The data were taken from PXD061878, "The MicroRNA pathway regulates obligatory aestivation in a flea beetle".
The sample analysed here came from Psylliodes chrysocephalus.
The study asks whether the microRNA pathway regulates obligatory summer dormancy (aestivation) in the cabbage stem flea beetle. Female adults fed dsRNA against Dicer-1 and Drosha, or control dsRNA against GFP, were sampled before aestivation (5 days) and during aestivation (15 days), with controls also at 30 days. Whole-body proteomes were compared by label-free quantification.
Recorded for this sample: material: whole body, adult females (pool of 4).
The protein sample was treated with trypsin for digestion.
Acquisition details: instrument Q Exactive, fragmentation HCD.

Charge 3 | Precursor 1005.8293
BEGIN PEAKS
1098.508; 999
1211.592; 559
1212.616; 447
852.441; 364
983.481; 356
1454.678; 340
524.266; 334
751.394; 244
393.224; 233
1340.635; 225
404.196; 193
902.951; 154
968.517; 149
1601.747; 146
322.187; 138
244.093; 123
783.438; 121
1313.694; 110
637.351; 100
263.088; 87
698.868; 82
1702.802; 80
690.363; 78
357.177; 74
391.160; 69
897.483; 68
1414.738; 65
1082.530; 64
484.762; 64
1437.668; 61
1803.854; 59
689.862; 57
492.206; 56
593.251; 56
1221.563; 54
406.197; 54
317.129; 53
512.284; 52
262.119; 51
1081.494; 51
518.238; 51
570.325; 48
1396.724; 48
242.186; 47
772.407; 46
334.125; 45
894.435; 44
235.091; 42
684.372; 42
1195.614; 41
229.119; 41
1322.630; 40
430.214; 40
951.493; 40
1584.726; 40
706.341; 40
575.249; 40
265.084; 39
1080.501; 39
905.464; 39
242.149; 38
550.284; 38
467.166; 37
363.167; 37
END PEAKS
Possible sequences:
* LKEAQNVNAMLTTFNEIDMTNIMAFR, firm, 99%
Elemental formula: C130H211N35O41S3
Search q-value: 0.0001
Source protein: Dihydrolipoyllysine-residue succinyltransferase component of 2-oxoglutarate dehydrogenase complex, mitochondrial (PSYICH_LOCUS15619, A0A9P0DBL7)
Organism: Psylliodes chrysocephalus
Order not shown by the fragments: L1-K2, E3-Q5, F25-R26
Ion assignments:
int ID 229.119
b2 242.186
int NE 244.093
int FN 262.119
int NAM 317.129
y2 322.187
int NEI 357.177
int TFN 363.167
int FNE 391.160
y3 393.224
int NAML 430.214
b9++ 484.762
int TFNE 492.206
y4 524.266
b10++ 550.284
b5 570.325
y5 637.351
b6 684.372
b13-H2O++ 698.868
y6 751.394
b14-H2O++ 772.407
b7 783.438
y7 852.441
b16-NH3++ 894.435
b8 897.483
b16++ 902.951
b9-NH3 951.493
b9 968.517
y8 983.481
y9-H2O 1080.501
y9-H2O M+1 1081.494
b19++ 1082.530
y9 1098.508
b11-NH3 1195.614
y10 1211.592
b12 1313.694
y11-H2O 1322.630
y11 1340.635
b13-H2O 1396.724
b13 1414.738
y12 1454.678
y13-NH3 1584.726
y13 1601.747
y14 1702.802
y15 1803.854